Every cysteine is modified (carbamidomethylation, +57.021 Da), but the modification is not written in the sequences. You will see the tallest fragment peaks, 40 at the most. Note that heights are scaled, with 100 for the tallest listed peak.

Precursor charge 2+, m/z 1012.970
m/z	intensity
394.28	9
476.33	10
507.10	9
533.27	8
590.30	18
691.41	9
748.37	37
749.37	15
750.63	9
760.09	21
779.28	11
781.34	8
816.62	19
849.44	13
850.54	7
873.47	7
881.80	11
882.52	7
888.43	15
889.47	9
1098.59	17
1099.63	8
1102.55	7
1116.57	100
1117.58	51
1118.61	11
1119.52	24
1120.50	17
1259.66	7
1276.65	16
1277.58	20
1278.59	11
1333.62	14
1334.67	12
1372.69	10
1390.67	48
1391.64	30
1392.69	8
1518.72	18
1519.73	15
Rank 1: DFMIQGGCPLGTGTGGPGFR
Conf.: 99%
PTMs: only the fixed ones; Matched intensity: 86%; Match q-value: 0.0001; Protein: Peptidyl-prolyl cis-trans isomerase (B9G79_17425, A0A1Z3NCP2); Residues: 106-125; Organism: Bdellovibrio bacteriovorus; Measured neutral mass: 2023.925 Da
Peak identities:
- 394.28: b3+
- 476.33: y4+
- 507.10: b4+
- 533.27: y5+
- 590.30: y6+
- 691.41: y7+
- 748.37: y8+
- 749.37: b7+
- 760.09: y16++
- 816.62: y17++
- 849.44: y9+
- 850.54: y9+ iso1
- 881.80: y18++
- 888.43: y10-H2O+
- 1098.59: y12-H2O+
- 1102.55: b10-NH3+
- 1116.57: y12+
- 1117.58: y12+ iso1
- 1119.52: b10+
- 1120.50: b10+ iso1
- 1276.65: y13+
- 1277.58: b12+
- 1278.59: b12+ iso1
- 1333.62: y14+
- 1372.69: y15-H2O+
- 1390.67: y15+
- 1391.64: y15+ iso1
- 1518.72: y16+
- 1519.73: y16+ iso1

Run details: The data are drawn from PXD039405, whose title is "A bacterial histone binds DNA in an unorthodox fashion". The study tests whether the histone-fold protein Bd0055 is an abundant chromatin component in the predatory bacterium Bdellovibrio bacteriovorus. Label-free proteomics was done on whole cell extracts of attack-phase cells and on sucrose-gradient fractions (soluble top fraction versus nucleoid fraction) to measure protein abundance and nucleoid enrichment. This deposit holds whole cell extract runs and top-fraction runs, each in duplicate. Experimental condition: organism: Bdellovibrio bacteriovorus; material: cells; extract: sucrose gradient top fraction (soluble cytosolic proteins); method: LTQ Orbitrap Velos, CID, 120 min stepped gradient. The digestion used trypsin. The method of fragmentation was CID. Fragments were measured at unit resolution, so match them within 0.5 m/z.